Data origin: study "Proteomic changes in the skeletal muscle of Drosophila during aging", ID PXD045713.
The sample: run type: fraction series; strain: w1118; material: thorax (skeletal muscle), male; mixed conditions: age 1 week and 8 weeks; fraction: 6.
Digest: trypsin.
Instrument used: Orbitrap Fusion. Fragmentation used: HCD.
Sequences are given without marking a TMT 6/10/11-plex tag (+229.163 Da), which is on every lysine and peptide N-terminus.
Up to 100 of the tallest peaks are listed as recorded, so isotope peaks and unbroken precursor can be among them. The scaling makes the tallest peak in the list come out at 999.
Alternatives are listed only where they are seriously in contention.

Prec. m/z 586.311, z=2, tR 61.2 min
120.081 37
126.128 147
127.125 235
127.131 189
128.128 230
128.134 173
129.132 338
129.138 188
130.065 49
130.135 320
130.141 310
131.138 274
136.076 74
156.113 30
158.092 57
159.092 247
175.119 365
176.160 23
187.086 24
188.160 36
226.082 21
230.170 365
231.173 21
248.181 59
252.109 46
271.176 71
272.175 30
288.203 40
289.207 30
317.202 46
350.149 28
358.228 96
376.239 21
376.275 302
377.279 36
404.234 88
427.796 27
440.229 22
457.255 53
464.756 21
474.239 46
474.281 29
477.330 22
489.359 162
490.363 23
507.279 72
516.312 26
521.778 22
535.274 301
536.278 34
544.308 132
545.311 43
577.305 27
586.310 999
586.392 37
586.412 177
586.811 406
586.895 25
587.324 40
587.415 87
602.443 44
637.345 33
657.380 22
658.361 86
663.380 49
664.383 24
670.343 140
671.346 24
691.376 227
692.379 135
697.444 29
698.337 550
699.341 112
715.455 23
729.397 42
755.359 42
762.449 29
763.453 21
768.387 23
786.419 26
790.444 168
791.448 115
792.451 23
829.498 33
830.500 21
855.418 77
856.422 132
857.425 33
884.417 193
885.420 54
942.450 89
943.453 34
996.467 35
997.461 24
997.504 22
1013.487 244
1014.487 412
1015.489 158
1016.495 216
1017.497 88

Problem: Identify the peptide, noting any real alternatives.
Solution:
#1 SSMYWLR, 99%

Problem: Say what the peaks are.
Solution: 175.119 (y1), 288.203 (y2), 474.281 (y3), 637.345 (y4), 768.387 (y5), 855.418 (y6), 317.202 (b1), 404.234 (b2), 535.274 (b3), 698.337 (b4), 884.417 (b5), 997.504 (b6), 158.092 (y1-17), 271.176 (y2-17), 457.255 (y3-17), 376.239 (a2), 507.279 (a3), 670.343 (a4), 856.422 (a5), 577.305 (prec-18(2+)), 586.310 (prec(2+)), 136.076 (imm. Y), 159.092 (imm. W), 230.170 (intact tag), 126.128 (reporter ion), 127.125 (reporter ion), 127.131 (reporter ion), 128.128 (reporter ion), 128.134 (reporter ion), 129.132 (reporter ion), 129.138 (reporter ion), 130.135 (reporter ion), 130.141 (reporter ion), 131.138 (reporter ion), 231.173 (intact tag iso1), 536.278 (b3 iso1), 586.811 (prec(2+) iso1), 671.346 (a4 iso1), 699.341 (b4 iso1), 857.425 (a5 iso1), 885.420 (b5 iso1)

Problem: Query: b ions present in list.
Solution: b1, b2, b3, b4, b5 and b6.